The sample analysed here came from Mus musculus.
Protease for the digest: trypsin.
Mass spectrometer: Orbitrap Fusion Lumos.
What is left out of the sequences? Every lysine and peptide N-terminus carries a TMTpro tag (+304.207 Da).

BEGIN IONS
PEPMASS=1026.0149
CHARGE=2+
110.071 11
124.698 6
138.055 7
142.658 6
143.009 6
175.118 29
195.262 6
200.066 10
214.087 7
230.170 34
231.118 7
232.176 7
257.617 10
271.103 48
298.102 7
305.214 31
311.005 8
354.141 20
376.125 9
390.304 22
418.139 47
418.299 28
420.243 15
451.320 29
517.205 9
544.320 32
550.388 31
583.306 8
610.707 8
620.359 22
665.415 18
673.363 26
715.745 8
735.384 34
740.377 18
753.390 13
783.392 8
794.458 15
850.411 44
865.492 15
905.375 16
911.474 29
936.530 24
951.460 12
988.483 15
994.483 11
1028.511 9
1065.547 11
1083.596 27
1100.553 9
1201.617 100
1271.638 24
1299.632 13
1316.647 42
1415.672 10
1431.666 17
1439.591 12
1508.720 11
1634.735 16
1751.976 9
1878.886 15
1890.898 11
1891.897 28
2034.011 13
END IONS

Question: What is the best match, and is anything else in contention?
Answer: LSDDN(+0.98)TIGQEEIQQR [confident]

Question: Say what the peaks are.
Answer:
m/z 175.12: y1
m/z 305.21: intact tag
m/z 390.30: a1
m/z 418.30: b1
m/z 544.32: y4
m/z 620.36: b3
m/z 673.36: y5
m/z 735.38: b4
m/z 850.41: b5
m/z 951.46: b6
m/z 1201.62: y10
m/z 1316.65: y11
m/z 1431.67: y12

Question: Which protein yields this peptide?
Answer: Spectrin alpha chain, non-erythrocytic 1 (Sptan1, P16546), residues 1830 to 1844.

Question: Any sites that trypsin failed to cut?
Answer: Zero missed sites.

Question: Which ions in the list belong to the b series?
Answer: b1, b3, b4, b5 and b6.